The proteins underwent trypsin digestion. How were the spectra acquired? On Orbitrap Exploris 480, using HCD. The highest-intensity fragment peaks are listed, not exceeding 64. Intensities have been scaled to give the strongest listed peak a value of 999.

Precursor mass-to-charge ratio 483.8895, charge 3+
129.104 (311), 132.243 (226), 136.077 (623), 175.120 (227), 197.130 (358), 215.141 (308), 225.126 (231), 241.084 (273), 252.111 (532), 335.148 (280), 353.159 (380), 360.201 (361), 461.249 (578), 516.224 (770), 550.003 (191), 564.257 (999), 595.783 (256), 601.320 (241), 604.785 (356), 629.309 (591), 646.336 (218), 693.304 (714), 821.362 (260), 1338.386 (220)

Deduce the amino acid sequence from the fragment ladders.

The precursor ion (m/z 483.8895, charge 3+) has a neutral mass of 1448.647 Da.

Take water plus a proton (19.018) as the start and read the y series from the C-terminus:
y1 175.120: +156.102 = R
y3 360.201: +185.081 = a gap that may be A + N, or G + Q (this step gives no order)
y4 461.249: +101.048 = T
y5 564.257: +103.008 = C
y6 693.304: +129.047 = E
y7 821.362: +128.058 = Q
From the end of the y ladder to the whole peptide (MH+): 628.29 = a gap that this step does not resolve

Take a proton (1.007) as the start and read the b series from the N-terminus:
b2 252.111: +251.104 = a gap that may be H + N (this step gives no order)
b3 353.159: +101.048 = T
b4 516.224: +163.065 = Y
b5 629.309: +113.085 = L/I

So far the sequence reads <gap 251.104>TYLQECT<gap 185.081>R, with masses in place of the unread parts. Mass does not tell L from I, so L stands for either.

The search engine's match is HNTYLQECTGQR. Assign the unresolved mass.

- HN: calculated 251.102, observed 251.104
- GQ: calculated 185.080, observed 185.081
Calculated mass 1448.647 Da; observed 1448.647 Da.

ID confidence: 99%
Marked peaks: 136.077 [Imm-Y]; 175.120 [y1]; 252.111 [b2]; 335.148 [b3-H2O]; 353.159 [b3]; 360.201 [y3]; 461.249 [y4]; 516.224 [b4]; 564.257 [y5]; 629.309 [b5]; 693.304 [y6]; 821.362 [y7]